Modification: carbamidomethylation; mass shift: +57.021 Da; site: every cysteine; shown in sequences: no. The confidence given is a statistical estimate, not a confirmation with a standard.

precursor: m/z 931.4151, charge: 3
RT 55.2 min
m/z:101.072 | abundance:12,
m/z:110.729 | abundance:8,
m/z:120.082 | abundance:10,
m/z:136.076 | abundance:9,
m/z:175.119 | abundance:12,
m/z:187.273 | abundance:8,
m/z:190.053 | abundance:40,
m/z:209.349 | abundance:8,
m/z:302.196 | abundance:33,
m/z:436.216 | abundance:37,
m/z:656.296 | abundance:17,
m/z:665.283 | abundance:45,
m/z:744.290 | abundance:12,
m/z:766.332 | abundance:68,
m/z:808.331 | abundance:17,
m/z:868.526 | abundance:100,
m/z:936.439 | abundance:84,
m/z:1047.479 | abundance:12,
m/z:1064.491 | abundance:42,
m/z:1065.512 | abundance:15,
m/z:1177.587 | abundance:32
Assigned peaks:
101.072,Q immonium
120.082,F immonium
136.076,Y immonium
175.119,y1
190.053,b1
436.216,y4
665.283,y7
766.332,y8
808.331,b13^2+
936.439,y10
1047.479,y11-17
1064.491,y11
1177.587,y12
Best match: (+42.01)-M(+15.99)DPSQYHHFSAQQLQGLTGGDSSSR
ID confidence: very likely, 90%
Chemical formula: C116H174N36O43S
Calculated monoisotopic mass: 2791.2256 Da
Intensity explained: 68%
Cleavages seen: 8 of 24
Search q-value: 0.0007
Species: Phaeodactylum tricornutum
Observed mass: 2791.223 Da
Stretches of unproven order: D2-Q13, G16-L17, G19-D21

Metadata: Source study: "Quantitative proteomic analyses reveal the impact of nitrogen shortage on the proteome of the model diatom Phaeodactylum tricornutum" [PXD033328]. Sample from Phaeodactylum tricornutum. Sample conditions: strain: Pt1 CCMP2561; material: cells; time: 7 days. For digestion, trypsin was used. Run on Q Exactive HF, fragmented with HCD.